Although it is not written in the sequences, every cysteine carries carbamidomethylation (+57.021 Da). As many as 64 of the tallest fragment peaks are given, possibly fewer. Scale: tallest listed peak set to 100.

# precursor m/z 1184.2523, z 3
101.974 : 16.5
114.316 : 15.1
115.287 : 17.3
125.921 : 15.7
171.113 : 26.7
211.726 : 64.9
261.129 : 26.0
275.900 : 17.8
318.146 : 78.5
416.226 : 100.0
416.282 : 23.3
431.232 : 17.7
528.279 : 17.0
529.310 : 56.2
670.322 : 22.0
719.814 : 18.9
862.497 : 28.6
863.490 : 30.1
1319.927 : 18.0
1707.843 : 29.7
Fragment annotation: 416.226 y4; 529.310 y5 +L; 862.497 y8 +PHV; 1707.843 y17; 171.113 b2 +AV; 318.146 b3 +M(+15.99); 431.232 b4 +L; 670.322 b7-NH3; 261.129 internal-M(+15.99)L
Proposed sequence: AVM(+15.99)LAANAIM(+15.99)AGDAEIVVAGGQENMSAAPHVLPGSR (confidence 0.50); alternatively AVM(+15.99)LAANAIMAGDAEIVVAGGQENM(+15.99)SAAPHVLPGSR (confidence 0.10); alternatively anything else (confidence 0.40)
The site of the modification is ambiguous.
Observed mass: 3549.735 Da

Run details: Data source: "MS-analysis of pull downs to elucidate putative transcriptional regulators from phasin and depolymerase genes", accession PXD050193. Taxonomy: Cupriavidus necator H16. Sample details: strain: Re2058/pCB113 (derived from H16); material: promoter pull-down eluate from crude protein extract; medium: mineral salts medium with canola oil and urea; treatment: promoter DNA pull-down. Proteins were digested with trypsin. These spectra were measured on Q Exactive HF. Processing: isotope clusters collapsed and converted to charge 1; other peaks left as measured.